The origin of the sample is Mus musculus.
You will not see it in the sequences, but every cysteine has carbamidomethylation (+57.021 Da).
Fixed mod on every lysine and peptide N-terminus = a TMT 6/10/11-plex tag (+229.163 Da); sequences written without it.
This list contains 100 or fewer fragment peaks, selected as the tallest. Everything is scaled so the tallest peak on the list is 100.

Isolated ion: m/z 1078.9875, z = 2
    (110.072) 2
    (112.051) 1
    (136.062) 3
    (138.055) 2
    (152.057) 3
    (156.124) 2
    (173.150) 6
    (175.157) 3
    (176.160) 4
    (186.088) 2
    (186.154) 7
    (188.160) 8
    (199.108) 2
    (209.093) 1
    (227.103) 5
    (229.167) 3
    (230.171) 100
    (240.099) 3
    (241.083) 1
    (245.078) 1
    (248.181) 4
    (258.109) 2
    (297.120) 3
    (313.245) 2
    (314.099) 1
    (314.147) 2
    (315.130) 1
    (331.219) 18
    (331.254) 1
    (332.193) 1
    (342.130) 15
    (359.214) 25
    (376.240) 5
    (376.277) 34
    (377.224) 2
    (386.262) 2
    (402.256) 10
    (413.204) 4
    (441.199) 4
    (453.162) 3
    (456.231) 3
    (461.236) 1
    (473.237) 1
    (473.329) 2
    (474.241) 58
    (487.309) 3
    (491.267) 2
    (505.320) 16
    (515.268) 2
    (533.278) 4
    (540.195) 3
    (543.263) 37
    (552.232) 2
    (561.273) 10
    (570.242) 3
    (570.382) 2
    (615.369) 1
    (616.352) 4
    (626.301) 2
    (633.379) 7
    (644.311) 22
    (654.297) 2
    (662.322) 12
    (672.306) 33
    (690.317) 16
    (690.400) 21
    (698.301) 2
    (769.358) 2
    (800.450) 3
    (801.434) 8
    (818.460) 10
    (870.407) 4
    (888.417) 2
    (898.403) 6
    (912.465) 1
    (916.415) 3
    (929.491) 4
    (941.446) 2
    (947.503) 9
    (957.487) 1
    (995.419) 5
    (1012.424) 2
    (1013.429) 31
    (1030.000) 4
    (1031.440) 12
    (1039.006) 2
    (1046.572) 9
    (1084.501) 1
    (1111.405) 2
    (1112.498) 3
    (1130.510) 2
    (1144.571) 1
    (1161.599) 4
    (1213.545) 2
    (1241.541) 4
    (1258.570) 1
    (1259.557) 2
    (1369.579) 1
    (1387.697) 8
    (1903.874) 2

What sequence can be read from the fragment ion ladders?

For precursor m/z 1078.9875 and charge 2+: neutral mass 2155.960 Da.

y ions, from the C-terminus, starting at water plus a proton (19.018):
y1 376.277: +357.259 = K(+229.16)
y2 505.320: +129.043 = E
y3 633.379: +128.059 = Q
y4 690.400: +57.021 = G
y5 818.460: +128.060 = Q
y6 947.503: +129.043 = E
y7 1046.572: +99.069 = V
y8 1161.599: +115.027 = D
y10 1387.697: +226.098 = a gap, perhaps E + P
From the end of the y ladder to the whole peptide (MH+): 769.27 = a stretch that the mass alone does not identify

We read the b series from the N-terminus, starting from a proton (1.007):
b1 359.214: +358.207 = E with the terminal +229.16
b2 474.241: +115.027 = D
b 1111.405: +637.164 = a stretch that the mass alone does not identify

Joining the ladders at b 474.241 and y 1387.697: 296.04 = a stretch that the mass alone does not identify

So far the sequence reads ED<296.04><226.098>DVEQGQEK, with masses in place of the unread parts.

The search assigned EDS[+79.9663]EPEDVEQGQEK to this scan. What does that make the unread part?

S[+79.9663]E weighs 296.041, for the gap of 296.04.
PE weighs 226.095, for the gap of 226.098.
Calculated mass 2155.956 Da; observed 2155.960 Da.

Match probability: 99%
Fragment annotation:
  376.277 y(1)+
  505.320 y(2)+
  633.379 y(3)+
  690.400 y(4)+
  818.460 y(5)+
  947.503 y(6)+
  1046.572 y(7)+
  1161.599 y(8)+
  1387.697 y(10)+
  359.214 b(1)+
  474.241 b(2)+
  1111.405 b(7)+
  487.309 y(2)-H2O+
  615.369 y(3)-H2O+
  616.352 y(3)-NH3+
  800.450 y(5)-H2O+
  801.434 y(5)-NH3+
  929.491 y(6)-H2O+
  1144.571 y(8)-NH3+
  456.231 b(2)-H2O+
  543.263 b(3)-H3PO4+
  672.306 b(4)-H3PO4+
  769.358 b(5)-H3PO4+
  898.403 b(6)-H3PO4+
  1013.429 b(7)-H3PO4+
  1112.498 b(8)-H3PO4+
  1241.541 b(9)-H3PO4+
  331.219 a(1)+
  1030.000 prec-H3PO4++
  186.088 int. QG
  199.108 int. EP-CO
  209.093 int. EP-H2O
  227.103 int. EP
  240.099 int. EQ-H2O
  245.078 int. ED
  258.109 int. EQ
  297.120 int. EQG-H2O
  314.147 int. QGQ
  315.130 int. EQG
  342.130 int. PED
  441.199 int. PEDV
  570.242 int. PEDVE
  698.301 int. PEDVEQ
  230.171 whole tag